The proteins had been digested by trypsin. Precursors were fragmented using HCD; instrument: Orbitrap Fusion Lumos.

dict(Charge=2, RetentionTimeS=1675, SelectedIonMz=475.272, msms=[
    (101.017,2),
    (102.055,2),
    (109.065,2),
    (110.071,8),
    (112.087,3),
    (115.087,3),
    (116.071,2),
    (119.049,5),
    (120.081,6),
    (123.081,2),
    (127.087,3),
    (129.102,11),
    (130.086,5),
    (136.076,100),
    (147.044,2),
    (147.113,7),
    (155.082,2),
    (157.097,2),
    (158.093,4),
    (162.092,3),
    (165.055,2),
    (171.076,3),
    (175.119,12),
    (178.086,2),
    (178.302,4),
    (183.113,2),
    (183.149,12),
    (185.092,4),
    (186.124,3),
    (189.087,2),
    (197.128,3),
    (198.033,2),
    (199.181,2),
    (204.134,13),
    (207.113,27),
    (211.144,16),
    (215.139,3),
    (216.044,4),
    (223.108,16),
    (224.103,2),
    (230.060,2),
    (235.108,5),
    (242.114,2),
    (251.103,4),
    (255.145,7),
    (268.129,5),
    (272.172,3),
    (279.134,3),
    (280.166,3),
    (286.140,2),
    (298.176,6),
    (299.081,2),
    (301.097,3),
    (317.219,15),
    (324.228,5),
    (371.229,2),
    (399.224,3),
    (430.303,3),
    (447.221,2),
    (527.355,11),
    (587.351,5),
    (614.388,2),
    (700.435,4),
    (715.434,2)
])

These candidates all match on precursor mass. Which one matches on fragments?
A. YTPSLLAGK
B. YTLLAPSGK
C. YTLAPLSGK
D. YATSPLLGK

(D)

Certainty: 99%
Assignments:
ion	m/z
y(1)	147.11
y(2)	204.13
y(3)	317.22
y(4)	430.30
y(5)	527.36
y(6)	614.39
y(7)	715.43
b(2)	235.11
y(1)-18	129.10
y(1)-17	130.09
y(2)-18	186.12
a(2)	207.11
int. SP-28	157.10
int. TS-18	171.08
int. PL-28	183.15
int. SP	185.09
int. TS	189.09
int. PL	211.14
int. TSP-18	268.13
int. SPL-18	280.17
int. TSP	286.14
int. SPL	298.18
int. PLL	324.23
int. TSPL	399.22
immonium Y	136.08